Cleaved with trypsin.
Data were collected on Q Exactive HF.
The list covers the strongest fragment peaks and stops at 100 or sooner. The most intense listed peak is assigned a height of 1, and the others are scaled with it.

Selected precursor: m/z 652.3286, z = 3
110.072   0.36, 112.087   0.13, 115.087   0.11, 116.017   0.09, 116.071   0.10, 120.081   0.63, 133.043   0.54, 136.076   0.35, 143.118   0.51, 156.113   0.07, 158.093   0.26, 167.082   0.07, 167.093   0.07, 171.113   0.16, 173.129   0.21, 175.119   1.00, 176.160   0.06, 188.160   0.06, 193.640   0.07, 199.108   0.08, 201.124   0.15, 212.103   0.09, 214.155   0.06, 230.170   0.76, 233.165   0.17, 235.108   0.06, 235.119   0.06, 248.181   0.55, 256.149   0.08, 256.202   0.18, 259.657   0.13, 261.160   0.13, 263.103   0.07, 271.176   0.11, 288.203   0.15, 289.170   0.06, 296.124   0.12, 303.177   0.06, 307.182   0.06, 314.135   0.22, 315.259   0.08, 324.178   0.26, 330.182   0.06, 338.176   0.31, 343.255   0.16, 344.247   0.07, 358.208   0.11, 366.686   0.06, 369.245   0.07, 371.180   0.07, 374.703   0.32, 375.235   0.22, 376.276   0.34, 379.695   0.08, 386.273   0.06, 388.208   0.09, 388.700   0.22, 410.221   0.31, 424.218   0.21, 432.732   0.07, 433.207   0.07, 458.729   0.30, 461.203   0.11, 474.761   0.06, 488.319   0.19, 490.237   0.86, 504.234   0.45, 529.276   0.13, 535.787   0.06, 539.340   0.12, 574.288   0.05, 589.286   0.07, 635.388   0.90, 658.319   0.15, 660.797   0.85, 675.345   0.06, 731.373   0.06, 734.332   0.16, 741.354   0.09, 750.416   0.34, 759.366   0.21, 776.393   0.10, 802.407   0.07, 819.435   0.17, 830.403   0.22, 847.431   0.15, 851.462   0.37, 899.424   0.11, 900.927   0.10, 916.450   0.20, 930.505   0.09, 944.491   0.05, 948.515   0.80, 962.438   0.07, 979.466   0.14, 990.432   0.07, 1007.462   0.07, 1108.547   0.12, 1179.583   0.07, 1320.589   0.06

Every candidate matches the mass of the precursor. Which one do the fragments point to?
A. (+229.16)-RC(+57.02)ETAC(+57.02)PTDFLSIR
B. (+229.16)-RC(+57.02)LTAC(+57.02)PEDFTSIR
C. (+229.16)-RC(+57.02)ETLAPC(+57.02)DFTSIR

A

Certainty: 99%
Fragment assignments:
| m/z | ion |
|---|---|
| 175.12 | y1+ |
| 288.20 | y2+ |
| 375.24 | y3+ |
| 488.32 | y4+ |
| 635.39 | y5+ |
| 750.42 | y6+ |
| 851.46 | y7+ |
| 948.52 | y8+ |
| 474.76 | y8++ |
| 1108.55 | y9+ |
| 1179.58 | y10+ |
| 386.27 | b1+ |
| 193.64 | b1++ |
| 675.35 | b3+ |
| 338.18 | b3++ |
| 776.39 | b4+ |
| 388.70 | b4++ |
| 847.43 | b5+ |
| 424.22 | b5++ |
| 1007.46 | b6+ |
| 504.23 | b6++ |
| 1320.59 | b9+ |
| 660.80 | b9++ |
| 734.33 | b10++ |
| 158.09 | y1-NH3+ |
| 271.18 | y2-NH3+ |
| 358.21 | y3-NH3+ |
| 930.51 | y8-H2O+ |
| 529.28 | b2-NH3+ |
| 658.32 | b3-NH3+ |
| 759.37 | b4-NH3+ |
| 379.70 | b4-H2O++ |
| 830.40 | b5-NH3+ |
| 990.43 | b6-NH3+ |
| 819.44 | a5+ |
| 979.47 | a6+ |
| 171.11 | internal PT-CO |
| 173.13 | internal LS-CO |
| 199.11 | internal PT |
| 201.12 | internal LS |
| 233.17 | internal FL-CO |
| 235.11 | internal DF-CO |
| 261.16 | internal FL |
| 263.10 | internal DF |
| 296.12 | internal PTD-H2O |
| 314.14 | internal PTD |
| 461.20 | internal PTDF |
| 574.29 | internal PTDFL |
| 112.09 | immonium R-NH3 |
| 120.08 | immonium F |
| 133.04 | immonium C(cam) |
| 230.17 | tag ion |